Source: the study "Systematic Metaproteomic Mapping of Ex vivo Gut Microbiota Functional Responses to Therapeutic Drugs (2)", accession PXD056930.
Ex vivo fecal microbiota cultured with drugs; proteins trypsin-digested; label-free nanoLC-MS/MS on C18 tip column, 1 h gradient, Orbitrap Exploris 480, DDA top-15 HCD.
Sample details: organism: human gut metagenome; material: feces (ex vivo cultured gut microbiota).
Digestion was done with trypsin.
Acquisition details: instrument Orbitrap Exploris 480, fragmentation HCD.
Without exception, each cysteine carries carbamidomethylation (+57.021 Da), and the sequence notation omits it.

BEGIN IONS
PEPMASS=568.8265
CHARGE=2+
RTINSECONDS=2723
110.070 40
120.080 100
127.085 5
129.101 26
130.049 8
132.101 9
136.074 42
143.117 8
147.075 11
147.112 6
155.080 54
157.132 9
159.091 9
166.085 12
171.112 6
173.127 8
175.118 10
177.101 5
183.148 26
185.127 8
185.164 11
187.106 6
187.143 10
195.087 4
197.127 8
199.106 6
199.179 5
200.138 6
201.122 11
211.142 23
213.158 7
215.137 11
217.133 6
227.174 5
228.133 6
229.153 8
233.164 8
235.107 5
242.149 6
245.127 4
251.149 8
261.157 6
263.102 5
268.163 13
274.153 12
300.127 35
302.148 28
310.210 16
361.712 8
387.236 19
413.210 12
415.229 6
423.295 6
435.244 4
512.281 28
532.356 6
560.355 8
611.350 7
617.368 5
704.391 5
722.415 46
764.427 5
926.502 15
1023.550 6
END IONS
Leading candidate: LPGFPIVLHGS (almost certain)
Modifications: none; Elemental formula: C55H85N13O13; Monoisotopic mass: 1135.6390 Da; Mass error: -0.5 ppm; Bond coverage: 7 of 10; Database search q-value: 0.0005; Neutral mass: 1135.638 Da; Order not fixed by the main ion series: I6-V7, H9-S11
Marked peaks:
immonium H: 110.070
immonium F: 120.080
int(PG-28): 127.085
int(PG): 155.080
a2: 183.148
int(IV-28): 185.164
int(HG): 195.087
b2: 211.142
int(IV): 213.158
int(FP-28): 217.133
int(FP): 245.127
int(LH): 251.149
b3: 268.163
y3: 300.127
int(PGF): 302.148
int(PIV): 310.210
y7^2: 361.712
a4: 387.236
y4: 413.210
b4: 415.229
int(PIVL): 423.295
y8^2: 435.244
b5: 512.281
int(PIVLH): 560.355
int(PGFPIV): 611.350
int(PIVLHG): 617.368
y7: 722.415
y9: 926.502
y10: 1023.550